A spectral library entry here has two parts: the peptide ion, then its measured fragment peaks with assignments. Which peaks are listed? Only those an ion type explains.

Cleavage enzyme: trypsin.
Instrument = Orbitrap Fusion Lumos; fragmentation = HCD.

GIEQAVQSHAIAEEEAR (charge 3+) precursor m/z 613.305
mz:171.112 ab:352 "b(2)"
mz:175.119 ab:79 "y(1)"
mz:225.098 ab:60 "internal SH"
mz:240.097 ab:325 "internal EQ-H2O"
mz:246.156 ab:286 "y(2)"
mz:258.108 ab:157 "internal EQ"
mz:282.145 ab:52 "b(3)-H2O"
mz:299.171 ab:106 "internal QAV"
mz:300.155 ab:111 "b(3)"
mz:311.135 ab:318 "internal EQA-H2O"
mz:329.145 ab:117 "internal EQA"
mz:375.198 ab:117 "y(3)"
mz:410.202 ab:147 "b(4)-H2O"
mz:428.213 ab:92 "b(4)"
mz:499.251 ab:78 "b(5)"
mz:504.241 ab:180 "y(4)"
mz:513.253 ab:178 "y(9)^2"
mz:556.770 ab:296 "y(10)^2"
mz:594.298 ab:86 "y(16)^3"
mz:620.799 ab:356 "y(11)^2"
mz:633.284 ab:252 "y(5)"
mz:670.333 ab:752 "y(12)^2"
mz:696.846 ab:75 "y(13)-H2O^2"
mz:704.321 ab:816 "y(6)"
mz:705.851 ab:963 "y(13)^2"
mz:760.875 ab:259 "y(14)-H2O^2"
mz:761.369 ab:747 "y(14)-NH3^2"
mz:769.880 ab:408 "y(14)^2"
mz:817.398 ab:572 "y(7)"
mz:825.396 ab:529 "y(15)-H2O^2"
mz:834.401 ab:1000 "y(15)^2"
mz:888.441 ab:583 "y(8)"
mz:1021.502 ab:53 "b(10)"
mz:1025.499 ab:295 "y(9)"
mz:1112.531 ab:422 "y(10)"
mz:1223.573 ab:56 "y(11)-NH3"
mz:1240.589 ab:287 "y(11)"
mz:1339.661 ab:55 "y(12)"
Estimated probability: 99%

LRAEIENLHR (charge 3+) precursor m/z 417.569
mz:156.592 ab:69 "y(2)^2"
mz:175.118 ab:589 "y(1)"
mz:213.134 ab:65 "y(3)^2"
mz:235.639 ab:80 "b(4)^2"
mz:253.165 ab:77 "b(2)-NH3"
mz:270.192 ab:55 "b(2)"
mz:294.167 ab:60 "y(2)-H2O"
mz:312.177 ab:368 "y(2)"
mz:341.228 ab:56 "b(3)"
mz:411.894 ab:96 "precursor-NH3^3"
mz:425.260 ab:165 "y(3)"
mz:442.276 ab:170 "a(4)"
mz:470.271 ab:1000 "b(4)"
mz:491.263 ab:60 "y(8)^2"
mz:522.278 ab:76 "y(4)-NH3"
mz:539.304 ab:376 "y(4)"
mz:555.361 ab:81 "a(5)"
mz:583.355 ab:423 "b(5)"
mz:650.335 ab:107 "y(5)-H2O"
mz:651.323 ab:119 "y(5)-NH3"
mz:668.346 ab:160 "y(5)"
mz:684.401 ab:91 "a(6)"
mz:712.399 ab:250 "b(6)"
mz:826.439 ab:202 "b(7)"
Estimated probability: 99%